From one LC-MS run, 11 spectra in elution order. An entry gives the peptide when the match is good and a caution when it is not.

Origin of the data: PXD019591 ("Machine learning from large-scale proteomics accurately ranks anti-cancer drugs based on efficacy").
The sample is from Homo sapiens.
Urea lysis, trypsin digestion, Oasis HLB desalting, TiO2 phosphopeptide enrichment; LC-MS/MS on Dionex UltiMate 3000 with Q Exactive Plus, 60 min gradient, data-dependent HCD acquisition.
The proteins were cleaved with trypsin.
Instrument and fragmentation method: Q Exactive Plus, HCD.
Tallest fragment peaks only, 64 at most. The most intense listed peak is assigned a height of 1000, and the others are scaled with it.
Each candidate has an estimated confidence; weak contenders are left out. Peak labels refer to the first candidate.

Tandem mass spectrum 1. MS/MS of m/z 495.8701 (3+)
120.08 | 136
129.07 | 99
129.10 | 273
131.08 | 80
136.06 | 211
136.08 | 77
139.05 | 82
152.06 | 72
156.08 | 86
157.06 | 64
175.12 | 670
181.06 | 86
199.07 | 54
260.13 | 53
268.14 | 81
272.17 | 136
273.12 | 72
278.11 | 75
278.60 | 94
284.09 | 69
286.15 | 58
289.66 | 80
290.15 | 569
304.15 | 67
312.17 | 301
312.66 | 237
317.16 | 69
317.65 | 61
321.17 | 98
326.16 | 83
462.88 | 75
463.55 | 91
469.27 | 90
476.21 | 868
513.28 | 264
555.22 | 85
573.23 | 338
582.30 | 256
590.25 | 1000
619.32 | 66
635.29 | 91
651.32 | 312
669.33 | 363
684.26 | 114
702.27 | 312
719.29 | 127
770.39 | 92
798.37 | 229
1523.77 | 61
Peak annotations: [(175.12, "y1 +R"), (290.15, "y2 +D"), (476.21, "y4 +GE"), (590.25, "y5 +N"), (719.29, "y6 +E"), (286.15, "b2 +ER"), (513.28, "b4 +LN"), (273.12, "y2-NH3"), (573.23, "y5-NH3"), (702.27, "y6-NH3"), (268.14, "b2-H2O"), (582.30, "b5-H3PO4"), (669.33, "b6-H3PO4"), (798.37, "b7-H3PO4")]
Putative peptide: ERLNS[Phospho]SENGEDR, likely; ERLNSS[Phospho]ENGEDR, long shot
Protein: Arginine/serine-rich coiled-coil protein 2 (RSRC2, Q7L4I2)

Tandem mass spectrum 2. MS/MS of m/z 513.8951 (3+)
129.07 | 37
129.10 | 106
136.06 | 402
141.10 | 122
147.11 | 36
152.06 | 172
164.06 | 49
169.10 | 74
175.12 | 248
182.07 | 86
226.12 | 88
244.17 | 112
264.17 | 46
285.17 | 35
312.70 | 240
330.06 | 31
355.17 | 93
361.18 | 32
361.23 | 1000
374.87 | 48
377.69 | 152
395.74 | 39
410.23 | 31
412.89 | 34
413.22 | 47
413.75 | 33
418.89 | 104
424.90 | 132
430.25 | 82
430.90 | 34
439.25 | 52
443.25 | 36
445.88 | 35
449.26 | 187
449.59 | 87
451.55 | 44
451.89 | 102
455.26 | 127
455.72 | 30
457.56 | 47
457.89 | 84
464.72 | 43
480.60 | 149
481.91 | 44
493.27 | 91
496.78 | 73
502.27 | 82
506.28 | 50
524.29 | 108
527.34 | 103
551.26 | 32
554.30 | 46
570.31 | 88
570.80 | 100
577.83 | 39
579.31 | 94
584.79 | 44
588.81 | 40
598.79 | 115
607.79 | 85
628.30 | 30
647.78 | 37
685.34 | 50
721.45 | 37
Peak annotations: [(175.12, "y1 +R"), (527.34, "y4 +PVR"), (264.17, "y4++"), (312.70, "y5++ +P"), (721.45, "y6 +P"), (361.23, "y6++"), (169.10, "b2 +AP"), (395.74, "y7-H3PO4++"), (439.25, "y8-H3PO4++"), (141.10, "a2")]
Putative peptide: APQT[Phospho]SSS[Phospho]PPPVRR, toss-up; APQTS[Phospho]SS[Phospho]PPPVRR, toss-up
Protein: Serine/arginine repetitive matrix protein 1 (SRRM1, Q8IYB3)

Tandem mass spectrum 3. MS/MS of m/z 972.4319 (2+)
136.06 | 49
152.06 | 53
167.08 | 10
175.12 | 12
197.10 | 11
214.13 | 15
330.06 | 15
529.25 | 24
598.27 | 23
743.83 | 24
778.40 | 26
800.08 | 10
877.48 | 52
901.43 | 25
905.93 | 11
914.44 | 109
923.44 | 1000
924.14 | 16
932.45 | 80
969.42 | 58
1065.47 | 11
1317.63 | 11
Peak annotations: [(175.12, "y1 +R"), (778.40, "y7"), (877.48, "y8 +V"), (214.13, "b2 +GR"), (529.25, "b4 +WE"), (1317.63, "y12-H3PO4"), (197.10, "b2-NH3"), (598.27, "b5-H3PO4"), (969.42, "b8-H3PO4"), (923.44, "prec-H3PO4++")]
Putative peptide: GRWES[Phospho]QQDVSQTTVSR, very likely
Theoretical neutral mass: 1942.8534 Da
Mass error: -2.2 ppm
Matched intensity: 75%
Protein: Kinesin-like protein KIF13B (KIF13B, Q9NQT8)

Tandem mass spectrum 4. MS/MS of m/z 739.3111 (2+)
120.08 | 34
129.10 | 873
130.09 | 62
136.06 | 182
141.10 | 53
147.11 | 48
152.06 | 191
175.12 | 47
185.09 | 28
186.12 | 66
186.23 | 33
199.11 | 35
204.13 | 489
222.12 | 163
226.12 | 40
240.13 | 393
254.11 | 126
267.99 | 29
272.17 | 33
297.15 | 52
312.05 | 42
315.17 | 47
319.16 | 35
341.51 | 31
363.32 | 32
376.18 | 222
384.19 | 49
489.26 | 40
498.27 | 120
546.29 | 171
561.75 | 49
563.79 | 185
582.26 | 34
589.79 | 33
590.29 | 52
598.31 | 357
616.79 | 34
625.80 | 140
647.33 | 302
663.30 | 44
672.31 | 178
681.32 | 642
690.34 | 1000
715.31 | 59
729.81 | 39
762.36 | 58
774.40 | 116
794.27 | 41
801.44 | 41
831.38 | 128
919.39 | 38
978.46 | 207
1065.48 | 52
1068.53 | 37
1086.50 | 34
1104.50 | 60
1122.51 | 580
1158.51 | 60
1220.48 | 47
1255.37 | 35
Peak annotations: [(147.11, "y1 +K"), (204.13, "y2 +G"), (319.16, "y3 +D"), (376.18, "y4 +G"), (489.26, "y5 +L"), (546.29, "y6 +G"), (647.33, "y7 +T"), (762.36, "y8 +D"), (1220.48, "y12"), (315.17, "b3 +EKG"), (129.10, "y1-H2O"), (130.09, "y1-NH3"), (186.12, "y2-H2O"), (831.38, "y9-H3PO4"), (1065.48, "y11-H3PO4"), (1122.51, "y12-H3PO4"), (561.75, "y12-H3PO4++"), (625.80, "y13-H3PO4++"), (240.13, "b2-H2O"), (297.15, "b3-H2O"), (384.19, "b4-H2O"), (120.08, "imm. F")]
Putative peptide: EKGSFS[Phospho]DTGLGDGK, very likely; EKGS[Phospho]FSDTGLGDGK, long shot
Theoretical neutral mass: 1476.6134 Da
Mass error: -3.9 ppm
Matched intensity: 47%
Protein: Thyroid hormone receptor-associated protein 3 (THRAP3, Q9Y2W1)

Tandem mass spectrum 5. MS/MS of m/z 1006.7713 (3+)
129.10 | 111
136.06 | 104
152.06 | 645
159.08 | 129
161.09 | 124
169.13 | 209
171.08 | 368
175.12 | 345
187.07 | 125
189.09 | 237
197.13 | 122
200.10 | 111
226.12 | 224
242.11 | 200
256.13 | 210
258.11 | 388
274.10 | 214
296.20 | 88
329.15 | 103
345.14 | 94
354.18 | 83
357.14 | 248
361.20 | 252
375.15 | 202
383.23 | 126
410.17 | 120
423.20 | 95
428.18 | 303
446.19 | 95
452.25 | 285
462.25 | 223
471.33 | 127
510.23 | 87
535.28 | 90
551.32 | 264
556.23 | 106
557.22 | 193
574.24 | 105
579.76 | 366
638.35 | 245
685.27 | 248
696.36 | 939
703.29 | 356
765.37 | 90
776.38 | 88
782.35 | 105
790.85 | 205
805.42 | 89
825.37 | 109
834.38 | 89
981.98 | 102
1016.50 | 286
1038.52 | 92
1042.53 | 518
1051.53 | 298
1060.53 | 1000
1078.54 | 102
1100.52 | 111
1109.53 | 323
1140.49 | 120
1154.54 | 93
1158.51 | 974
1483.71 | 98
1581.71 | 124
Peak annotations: [(175.12, "y1 +R"), (361.20, "y2 +W"), (462.25, "y3 +T"), (696.36, "y5 +PH"), (1158.51, "y9"), (579.76, "y9++"), (189.09, "b2 +TS"), (375.15, "b4 +AD"), (446.19, "b5 +A"), (574.24, "b6 +Q"), (703.29, "b7 +E"), (765.37, "y6-H3PO4"), (1060.53, "y9-H3PO4"), (1140.49, "y9-H2O"), (790.85, "y13-H3PO4++"), (1109.53, "y20-H3PO4++"), (171.08, "b2-H2O"), (242.11, "b3-H2O"), (357.14, "b4-H2O"), (428.18, "b5-H2O"), (556.23, "b6-H2O"), (557.22, "b6-NH3"), (685.27, "b7-H2O"), (161.09, "a2"), (159.08, "SA internal"), (169.13, "PV-CO internal"), (187.07, "AD internal"), (197.13, "PV internal"), (200.10, "AQ internal"), (226.12, "PQ internal"), (256.13, "PAS internal"), (258.11, "QE internal"), (274.10, "SAD internal"), (296.20, "PVV internal"), (329.15, "AQE internal"), (345.14, "SADA internal"), (354.18, "PQQ internal"), (383.23, "SPVV internal"), (452.25, "PASPV internal"), (551.32, "PASPVV internal")]
Putative peptide: TSADAQEPASPVVSPQQS[Phospho]PPTS[Phospho]PHTWR, very likely; TSADAQEPASPVVS[Phospho]PQQSPPTS[Phospho]PHTWR, long shot
Theoretical neutral mass: 3017.2958 Da
Mass error: -1.2 ppm
Matched intensity: 73%
Protein: RalBP1-associated Eps domain-containing protein 1 (REPS1, Q96D71)

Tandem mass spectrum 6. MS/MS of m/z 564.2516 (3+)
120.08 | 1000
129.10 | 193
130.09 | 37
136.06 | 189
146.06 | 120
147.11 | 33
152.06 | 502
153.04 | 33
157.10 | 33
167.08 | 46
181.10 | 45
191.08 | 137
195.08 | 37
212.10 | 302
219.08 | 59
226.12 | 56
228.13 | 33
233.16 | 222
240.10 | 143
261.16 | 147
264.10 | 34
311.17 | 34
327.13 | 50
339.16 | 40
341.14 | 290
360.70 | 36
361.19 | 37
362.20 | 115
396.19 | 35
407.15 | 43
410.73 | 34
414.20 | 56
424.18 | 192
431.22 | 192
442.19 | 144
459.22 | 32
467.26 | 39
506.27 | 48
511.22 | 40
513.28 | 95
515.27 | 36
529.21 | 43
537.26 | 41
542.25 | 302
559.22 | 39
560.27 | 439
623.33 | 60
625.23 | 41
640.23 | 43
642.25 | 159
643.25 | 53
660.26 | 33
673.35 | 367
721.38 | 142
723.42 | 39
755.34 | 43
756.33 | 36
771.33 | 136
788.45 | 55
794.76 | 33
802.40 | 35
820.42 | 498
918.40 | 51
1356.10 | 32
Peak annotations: [(147.11, "y1 +K"), (261.16, "y2 +N"), (362.20, "y3 +T"), (529.21, "y4 +S[Phospho]"), (771.33, "y6 +LE"), (918.40, "y7 +F"), (219.08, "b2 +MS"), (559.22, "b5 +PNE"), (660.26, "b6 +T"), (129.10, "y1-H2O"), (130.09, "y1-NH3"), (431.22, "y4-H3PO4"), (560.27, "y5-H3PO4"), (640.23, "y5-H2O"), (673.35, "y6-H3PO4"), (820.42, "y7-H3PO4"), (467.26, "y8-H3PO4++"), (642.25, "b6-H2O"), (643.25, "b6-NH3"), (755.34, "b7-H2O"), (756.33, "b7-NH3"), (191.08, "a2"), (212.10, "PN internal"), (341.14, "PNE internal"), (442.19, "PNET internal"), (120.08, "imm. F")]
Putative peptide: MSPNETLFLES[Phospho]TNK, very likely
Theoretical neutral mass: 1689.7321 Da
Mass error: +0.5 ppm
Matched intensity: 60%

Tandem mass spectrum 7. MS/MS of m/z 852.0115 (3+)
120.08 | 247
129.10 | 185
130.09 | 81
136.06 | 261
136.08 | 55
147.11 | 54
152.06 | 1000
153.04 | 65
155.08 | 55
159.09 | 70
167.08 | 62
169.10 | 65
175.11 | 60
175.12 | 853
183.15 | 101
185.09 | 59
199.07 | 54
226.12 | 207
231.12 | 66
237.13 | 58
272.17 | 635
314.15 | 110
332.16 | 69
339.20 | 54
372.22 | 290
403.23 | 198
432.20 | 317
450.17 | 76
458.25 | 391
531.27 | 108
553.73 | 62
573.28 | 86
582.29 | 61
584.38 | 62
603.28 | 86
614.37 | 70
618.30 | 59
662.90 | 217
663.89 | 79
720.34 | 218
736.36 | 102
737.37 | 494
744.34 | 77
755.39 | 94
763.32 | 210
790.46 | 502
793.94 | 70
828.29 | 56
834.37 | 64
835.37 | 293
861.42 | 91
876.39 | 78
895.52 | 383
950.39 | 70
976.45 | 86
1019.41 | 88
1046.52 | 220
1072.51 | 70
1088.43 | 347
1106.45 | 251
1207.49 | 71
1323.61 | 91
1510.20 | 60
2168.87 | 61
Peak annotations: [(175.12, "y1 +R"), (272.17, "y2 +P"), (458.25, "y3 +W"), (573.28, "y4 +D"), (720.34, "y5 +F"), (835.37, "y6 +D"), (950.39, "y7 +D"), (432.20, "b3 +FFH"), (531.27, "b4 +V"), (618.30, "b5 +S"), (861.42, "b8 +SGV"), (976.45, "b9 +D"), (1019.41, "y8-H3PO4"), (1106.45, "y9-H3PO4"), (553.73, "y9-H3PO4++"), (1207.49, "y10-H3PO4"), (744.34, "b7-H2O"), (120.08, "imm. F"), (159.09, "imm. W")]
Putative peptide: FFHVSSGVDGDTTSS[Phospho]DDFDWPR, very likely; FFHVSSGVDGDTTS[Phospho]SDDFDWPR, long shot
Theoretical neutral mass: 2553.0122 Da
Mass error: +0.2 ppm
Matched intensity: 38%
Protein: Autophagy-related protein 2 homolog B (ATG2B, Q96BY7)

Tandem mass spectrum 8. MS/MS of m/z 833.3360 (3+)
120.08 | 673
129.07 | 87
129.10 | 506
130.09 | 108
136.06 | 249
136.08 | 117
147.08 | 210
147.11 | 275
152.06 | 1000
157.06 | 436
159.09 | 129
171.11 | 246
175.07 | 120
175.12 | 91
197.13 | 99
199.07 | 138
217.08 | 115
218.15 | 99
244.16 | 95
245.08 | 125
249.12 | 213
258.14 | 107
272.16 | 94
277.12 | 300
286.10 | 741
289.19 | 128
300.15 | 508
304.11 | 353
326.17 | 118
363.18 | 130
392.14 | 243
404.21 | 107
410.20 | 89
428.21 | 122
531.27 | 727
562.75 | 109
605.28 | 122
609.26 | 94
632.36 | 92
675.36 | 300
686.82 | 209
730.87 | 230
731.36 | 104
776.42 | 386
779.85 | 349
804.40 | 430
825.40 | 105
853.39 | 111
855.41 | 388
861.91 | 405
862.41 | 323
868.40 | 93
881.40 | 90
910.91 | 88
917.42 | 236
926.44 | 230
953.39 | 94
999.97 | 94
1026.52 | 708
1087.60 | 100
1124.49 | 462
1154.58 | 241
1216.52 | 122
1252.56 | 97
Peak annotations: [(147.11, "y1 +K"), (363.18, "y3 +SE"), (531.27, "y5 +PA"), (953.39, "y9"), (175.07, "b2 +SS"), (304.11, "b3 +E"), (129.10, "y1-H2O"), (130.09, "y1-NH3"), (258.14, "y2-H2O"), (855.41, "y9-H3PO4"), (428.21, "y9-H3PO4++"), (1216.52, "y12-H3PO4"), (686.82, "y13-H3PO4++"), (779.85, "y14-H3PO4++"), (853.39, "y15-H3PO4++"), (910.91, "y16-H3PO4++"), (157.06, "b2-H2O"), (286.10, "b3-H2O"), (147.08, "a2"), (392.14, "FED internal"), (605.28, "DFWR internal"), (120.08, "imm. F"), (159.09, "imm. W")]
Putative peptide: SSEFEDFWRPPS[Phospho]PSAS[Phospho]PASEK, likely; SSEFEDFWRPPS[Phospho]PS[Phospho]ASPASEK, long shot
Protein: Zinc finger protein Gfi-1 (GFI1, Q99684)

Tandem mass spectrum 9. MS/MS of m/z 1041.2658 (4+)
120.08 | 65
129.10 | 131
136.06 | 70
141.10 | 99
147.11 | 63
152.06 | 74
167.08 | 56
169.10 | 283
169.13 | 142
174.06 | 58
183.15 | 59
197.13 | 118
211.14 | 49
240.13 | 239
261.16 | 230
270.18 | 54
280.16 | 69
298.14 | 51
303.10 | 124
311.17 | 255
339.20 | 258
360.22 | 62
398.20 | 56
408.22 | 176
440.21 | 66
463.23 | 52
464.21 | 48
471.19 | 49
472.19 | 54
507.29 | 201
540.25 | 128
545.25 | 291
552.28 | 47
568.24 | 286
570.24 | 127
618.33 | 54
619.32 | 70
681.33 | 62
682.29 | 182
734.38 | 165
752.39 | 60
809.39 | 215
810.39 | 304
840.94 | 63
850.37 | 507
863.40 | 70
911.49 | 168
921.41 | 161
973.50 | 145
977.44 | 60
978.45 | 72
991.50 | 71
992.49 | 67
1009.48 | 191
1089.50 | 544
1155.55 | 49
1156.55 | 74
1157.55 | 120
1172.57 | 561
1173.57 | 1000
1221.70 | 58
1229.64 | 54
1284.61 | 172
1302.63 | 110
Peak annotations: [(147.11, "y1 +K"), (682.29, "y6"), (850.37, "y8 +PA"), (921.41, "y9 +A"), (1089.50, "y11 +PA"), (545.25, "y11++"), (270.18, "b3 +GLV"), (1229.64, "b11"), (129.10, "y1-H2O"), (752.39, "y8-H3PO4"), (240.13, "APA internal"), (311.17, "PVN internal"), (398.20, "PVNS internal"), (408.22, "PAAPA internal"), (440.21, "PAPSS internal"), (120.08, "imm. F")]
Putative peptide: GLVMQC[Carbamidomethyl]SQLLVKPISADQMFVSAPVNSTAPAAPAPSSS[Phospho]PK, toss-up; GLVMQC[Carbamidomethyl]SQLLVKPISADQMFVSAPVNSTAPAAPAPSS[Phospho]SPK, long shot; GLVMQC[Carbamidomethyl]SQLLVKPISADQMFVSAPVNSTAPAAPAPS[Phospho]SSPK, long shot

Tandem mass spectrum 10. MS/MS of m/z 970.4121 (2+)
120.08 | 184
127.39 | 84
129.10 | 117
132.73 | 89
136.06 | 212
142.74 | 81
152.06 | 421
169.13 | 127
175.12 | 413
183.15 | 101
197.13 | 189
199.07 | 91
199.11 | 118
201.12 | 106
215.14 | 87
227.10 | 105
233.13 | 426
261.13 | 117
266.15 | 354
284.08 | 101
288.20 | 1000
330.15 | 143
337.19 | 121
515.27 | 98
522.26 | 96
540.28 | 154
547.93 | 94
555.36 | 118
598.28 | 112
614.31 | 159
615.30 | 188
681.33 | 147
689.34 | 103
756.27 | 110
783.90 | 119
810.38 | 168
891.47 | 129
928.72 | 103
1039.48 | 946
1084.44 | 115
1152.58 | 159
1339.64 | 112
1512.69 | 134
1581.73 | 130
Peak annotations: [(175.12, "y1 +R"), (288.20, "y2 +L"), (681.33, "y5 +FMD"), (810.38, "y6 +E"), (1039.48, "y8 +TQ"), (1152.58, "y9 +I"), (1512.69, "y13"), (261.13, "b2 +M[Oxidation]L"), (1581.73, "y14-H3PO4"), (197.13, "b2-CH4SO"), (330.15, "b3-H3PO4"), (233.13, "a2"), (215.14, "IT internal"), (120.08, "imm. F")]
Putative peptide: M[Oxidation]LS[Phospho]SSDAITQEFMDLR, very likely
Theoretical neutral mass: 1938.8104 Da
Mass error: -0.4 ppm
Matched intensity: 51%
Protein: Microtubule-actin cross-linking factor 1, isoforms 1/2/3/4/5 (MACF1, Q9UPN3)

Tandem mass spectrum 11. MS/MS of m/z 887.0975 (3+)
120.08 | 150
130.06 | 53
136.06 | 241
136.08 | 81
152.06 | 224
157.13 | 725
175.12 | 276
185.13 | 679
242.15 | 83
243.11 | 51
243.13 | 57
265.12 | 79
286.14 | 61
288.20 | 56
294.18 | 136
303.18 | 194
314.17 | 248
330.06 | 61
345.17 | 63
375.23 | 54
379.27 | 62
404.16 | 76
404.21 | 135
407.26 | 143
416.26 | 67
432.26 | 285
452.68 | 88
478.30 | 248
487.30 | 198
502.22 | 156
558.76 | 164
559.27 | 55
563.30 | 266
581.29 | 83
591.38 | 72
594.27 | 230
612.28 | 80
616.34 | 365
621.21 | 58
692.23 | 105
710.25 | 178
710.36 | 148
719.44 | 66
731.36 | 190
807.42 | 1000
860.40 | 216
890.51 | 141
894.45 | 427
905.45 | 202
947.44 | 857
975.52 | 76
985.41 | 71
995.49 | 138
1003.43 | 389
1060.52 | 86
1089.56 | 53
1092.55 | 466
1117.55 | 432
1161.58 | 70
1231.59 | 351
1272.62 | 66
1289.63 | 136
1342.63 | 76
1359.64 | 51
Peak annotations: [(175.12, "y1 +R"), (303.18, "y2 +Q"), (416.26, "y3 +L"), (487.30, "y4 +A"), (616.34, "y5 +E"), (731.36, "y6 +D"), (860.40, "y7 +E"), (947.44, "y8 +S"), (1060.52, "y9 +L"), (1117.55, "y10 +G"), (559.27, "y10++"), (1231.59, "y11 +N"), (1359.64, "y12 +Q"), (975.52, "y18++"), (710.25, "b6"), (1003.43, "b9 +PPV"), (1342.63, "y12-NH3"), (621.21, "b5-H2O"), (612.28, "b6-H3PO4"), (692.23, "b6-H2O"), (905.45, "b9-H3PO4"), (985.41, "b9-H2O"), (1089.56, "b11-H3PO4"), (294.18, "PPV internal"), (314.17, "EAL internal"), (407.26, "PPVI internal"), (478.30, "PPVIA internal"), (591.38, "PPVIAL internal")]
Putative peptide: S[Phospho]PSWTAPPVIALQNGLSEDEALQR, very likely; SPS[Phospho]WTAPPVIALQNGLSEDEALQR, long shot
Theoretical neutral mass: 2658.2691 Da
Mass error: +0.6 ppm
Matched intensity: 44%
Protein: AN1-type zinc finger protein 2B (ZFAND2B, Q8WV99)